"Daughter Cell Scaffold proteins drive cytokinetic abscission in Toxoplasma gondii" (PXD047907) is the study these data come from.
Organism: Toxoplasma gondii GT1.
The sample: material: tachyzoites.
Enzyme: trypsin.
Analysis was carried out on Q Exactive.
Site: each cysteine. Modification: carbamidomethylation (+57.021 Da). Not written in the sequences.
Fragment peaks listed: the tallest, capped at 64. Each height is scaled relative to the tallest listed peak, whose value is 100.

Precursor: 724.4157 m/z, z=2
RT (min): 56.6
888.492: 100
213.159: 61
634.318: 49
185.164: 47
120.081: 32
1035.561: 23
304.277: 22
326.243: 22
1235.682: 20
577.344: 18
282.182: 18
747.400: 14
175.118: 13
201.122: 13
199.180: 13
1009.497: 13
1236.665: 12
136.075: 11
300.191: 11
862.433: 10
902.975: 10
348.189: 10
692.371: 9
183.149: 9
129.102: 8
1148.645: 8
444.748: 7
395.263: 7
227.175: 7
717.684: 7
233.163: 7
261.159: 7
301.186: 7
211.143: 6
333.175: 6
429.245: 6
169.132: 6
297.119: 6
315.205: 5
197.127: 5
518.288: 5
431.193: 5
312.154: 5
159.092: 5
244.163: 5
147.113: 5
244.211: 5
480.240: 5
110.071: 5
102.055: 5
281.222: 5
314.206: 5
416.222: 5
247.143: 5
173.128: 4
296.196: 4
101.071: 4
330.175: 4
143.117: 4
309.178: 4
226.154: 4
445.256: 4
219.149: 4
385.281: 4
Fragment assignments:
- 888.492: y8+
- 213.159: b2+
- 185.164: a2+
- 120.081: immonium F
- 1035.561: y9+
- 1235.682: y11+
- 577.344: y5+
- 282.182: b3-H2O+
- 175.118: y1+
- 201.122: int. LS
- 300.191: b3+
- 348.189: int. SLF
- 692.371: y6+
- 1148.645: y10+
- 444.748: y8++
- 395.263: b4-H2O+
- 233.163: int. LF-CO
- 261.159: int. LF
- 169.132: int. PV-CO
- 197.127: int. PV
- 518.288: y9++
- 312.154: int. PVD
- 314.206: int. LSL
- 173.128: int. LS-CO
- 296.196: int. LSL-H2O
What it could be:
#1 VLSLFPVDLAFAR [high, 99%]
Mods: none
Formula: C70H110N16O17
Error: -4.6 ppm
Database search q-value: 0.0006
Protein: DEAD/DEAH box helicase domain-containing protein (TGGT1_284050, S7UNJ3)
Residues: 1746-1758
Species: Toxoplasma gondii